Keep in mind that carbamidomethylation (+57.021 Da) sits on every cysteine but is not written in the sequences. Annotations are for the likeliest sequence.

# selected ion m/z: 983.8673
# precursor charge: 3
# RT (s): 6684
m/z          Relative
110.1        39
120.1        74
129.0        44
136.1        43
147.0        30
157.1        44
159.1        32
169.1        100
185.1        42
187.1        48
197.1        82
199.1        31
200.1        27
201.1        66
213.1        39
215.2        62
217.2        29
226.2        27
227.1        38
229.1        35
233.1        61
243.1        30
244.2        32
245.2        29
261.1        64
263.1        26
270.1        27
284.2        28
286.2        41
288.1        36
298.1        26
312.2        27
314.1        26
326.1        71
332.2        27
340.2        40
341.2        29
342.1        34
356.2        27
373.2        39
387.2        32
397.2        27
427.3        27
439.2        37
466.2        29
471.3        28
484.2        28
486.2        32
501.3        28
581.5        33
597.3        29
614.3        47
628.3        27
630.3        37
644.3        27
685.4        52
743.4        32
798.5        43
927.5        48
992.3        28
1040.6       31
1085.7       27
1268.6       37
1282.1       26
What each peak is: y1 +K = 147.0; y2 +P = 244.2; y4 +TR = 501.3; y5 +I = 614.3; y6 +A = 685.4; y7 +I = 798.5; y8 +E = 927.5; y9 +I = 1040.6; y11 +PM = 1268.6; y17++ = 992.3; y23++ = 1282.1; b2 +VG = 157.1; b3 +E = 286.2; b4 +T = 387.2; b5 +P = 484.2; y2-H2O = 226.2; y5-NH3 = 597.3; b5-H2O = 466.2; a2 or y1-H2O = 129.0; imm H = 110.1
Putative peptide: VGETPVSILAHTLDM(+15.99)TPMIEIAITRPK
Match confidence: good, 95%
Close rivals: VGETPVSILAHTLDMTPM(+15.99)IEIAITRPK (speculative, 5%)
Modifications: oxidation on M15
Elemental formula: C130H221N33O40S2
Precursor mass error: +2.9 ppm
Share of listed intensity explained: 29%
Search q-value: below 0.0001
Order not fixed by the main ion series: V1-G2, V6-A10, H11-T16, P17-M18, T24-R25

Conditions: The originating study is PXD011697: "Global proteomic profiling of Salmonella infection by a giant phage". Sample organism: Salmonella phage SPN3US. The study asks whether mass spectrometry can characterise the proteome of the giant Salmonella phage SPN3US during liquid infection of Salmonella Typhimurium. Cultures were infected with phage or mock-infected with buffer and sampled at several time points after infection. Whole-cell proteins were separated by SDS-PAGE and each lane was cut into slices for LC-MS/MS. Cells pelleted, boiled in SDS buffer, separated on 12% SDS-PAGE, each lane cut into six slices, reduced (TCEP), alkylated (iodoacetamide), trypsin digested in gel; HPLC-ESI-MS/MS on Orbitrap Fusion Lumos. Conditions of this sample: material: cells; medium: M9CA medium with glucose. Proteolysis was carried out with trypsin. The peptides were measured on Orbitrap Fusion Lumos. Expect fragment mass errors of up to 0.5 m/z.